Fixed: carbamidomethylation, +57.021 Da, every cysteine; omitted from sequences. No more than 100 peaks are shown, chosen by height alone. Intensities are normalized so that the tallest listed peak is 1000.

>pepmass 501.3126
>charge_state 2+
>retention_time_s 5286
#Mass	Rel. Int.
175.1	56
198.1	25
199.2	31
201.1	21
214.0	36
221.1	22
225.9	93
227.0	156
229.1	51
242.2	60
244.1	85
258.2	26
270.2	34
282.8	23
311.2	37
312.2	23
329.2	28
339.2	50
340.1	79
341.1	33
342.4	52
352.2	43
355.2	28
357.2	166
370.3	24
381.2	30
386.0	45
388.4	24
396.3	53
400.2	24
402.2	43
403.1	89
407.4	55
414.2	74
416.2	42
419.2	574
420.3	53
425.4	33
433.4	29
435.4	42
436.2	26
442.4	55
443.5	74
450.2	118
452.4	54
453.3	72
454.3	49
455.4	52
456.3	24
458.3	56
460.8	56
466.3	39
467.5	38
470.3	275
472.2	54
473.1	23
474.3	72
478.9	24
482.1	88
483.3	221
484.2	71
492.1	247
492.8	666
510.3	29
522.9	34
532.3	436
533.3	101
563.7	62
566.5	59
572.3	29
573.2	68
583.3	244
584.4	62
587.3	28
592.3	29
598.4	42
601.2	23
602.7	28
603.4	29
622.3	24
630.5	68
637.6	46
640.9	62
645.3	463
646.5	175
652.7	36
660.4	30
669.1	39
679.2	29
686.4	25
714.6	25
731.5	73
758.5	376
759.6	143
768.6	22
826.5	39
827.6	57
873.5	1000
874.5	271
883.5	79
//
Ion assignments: 175.1 = y1, 419.2 = y3, 532.3 = y4, 645.3 = y5, 758.5 = y6, 873.5 = y7, 244.1 = b2, 357.2 = b3, 470.3 = b4, 583.3 = b5, 402.2 = y3-NH3, 227.0 = b2-NH3, 339.2 = b3-H2O, 340.1 = b3-NH3, 453.3 = b4-NH3, 329.2 = a3, 492.1 = p-H2O 2+, 420.3 = y3 iso1, 533.3 = y4 iso1, 584.4 = b5 iso1, 646.5 = y5 iso1, 759.6 = y6 iso1, 874.5 = y7 iso1
Leading candidate: KDILLPFR
Assignment confidence: firm, 98%
Next best: none
Formula: C48H80N12O11
Monoisotopic mass: 1000.6070 Da
Precursor mass error: +3.7 ppm
Backbone bonds with an ion: 6 of 7
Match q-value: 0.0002
Neutral mass: 1000.611 Da
Stretches of unproven order: P6-F7

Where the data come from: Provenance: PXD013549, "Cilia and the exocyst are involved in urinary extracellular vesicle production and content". Origin (species): Canis lupus familiaris. Experimental condition: strain: MDCK; material: extracellular vesicles from conditioned medium; medium: MEM with 5% exosome-depleted FBS; extract: ultracentrifugation pellet, tryptic digest. For digestion, trypsin was used. The instrument in this experiment was LTQ Orbitrap Elite. MS2 resolution: low (0.5 m/z tolerance).